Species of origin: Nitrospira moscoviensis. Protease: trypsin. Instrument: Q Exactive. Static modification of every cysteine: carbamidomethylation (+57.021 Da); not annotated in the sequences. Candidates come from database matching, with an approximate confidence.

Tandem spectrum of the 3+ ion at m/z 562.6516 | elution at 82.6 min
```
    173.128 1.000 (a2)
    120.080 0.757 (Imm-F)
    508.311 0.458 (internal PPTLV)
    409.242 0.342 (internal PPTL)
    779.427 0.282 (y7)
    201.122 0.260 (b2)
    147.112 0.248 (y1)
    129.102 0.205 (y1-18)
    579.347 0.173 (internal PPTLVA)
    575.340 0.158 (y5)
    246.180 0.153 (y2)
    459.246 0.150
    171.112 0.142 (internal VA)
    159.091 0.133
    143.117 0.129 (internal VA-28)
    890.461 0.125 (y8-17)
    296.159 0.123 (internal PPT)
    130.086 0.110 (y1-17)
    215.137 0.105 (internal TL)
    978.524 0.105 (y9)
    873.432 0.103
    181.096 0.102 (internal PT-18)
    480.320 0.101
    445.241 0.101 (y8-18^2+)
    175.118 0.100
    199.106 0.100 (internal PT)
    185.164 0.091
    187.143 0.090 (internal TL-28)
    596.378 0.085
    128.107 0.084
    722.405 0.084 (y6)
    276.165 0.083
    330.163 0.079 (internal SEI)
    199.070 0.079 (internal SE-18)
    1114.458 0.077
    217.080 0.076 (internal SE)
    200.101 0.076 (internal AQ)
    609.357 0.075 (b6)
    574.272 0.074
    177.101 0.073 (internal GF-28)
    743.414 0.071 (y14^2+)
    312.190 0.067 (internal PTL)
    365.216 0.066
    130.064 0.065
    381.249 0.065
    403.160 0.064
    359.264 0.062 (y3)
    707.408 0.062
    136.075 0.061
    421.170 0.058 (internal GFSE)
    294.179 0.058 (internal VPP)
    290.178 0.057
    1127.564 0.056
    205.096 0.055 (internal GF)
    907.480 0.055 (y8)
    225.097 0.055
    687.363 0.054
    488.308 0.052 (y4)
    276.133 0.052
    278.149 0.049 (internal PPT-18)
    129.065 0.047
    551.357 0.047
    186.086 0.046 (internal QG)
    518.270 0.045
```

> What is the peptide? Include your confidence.
TVPPTLVAQGFSEIVK
Est. probability: 99%

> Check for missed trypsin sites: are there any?
It has none.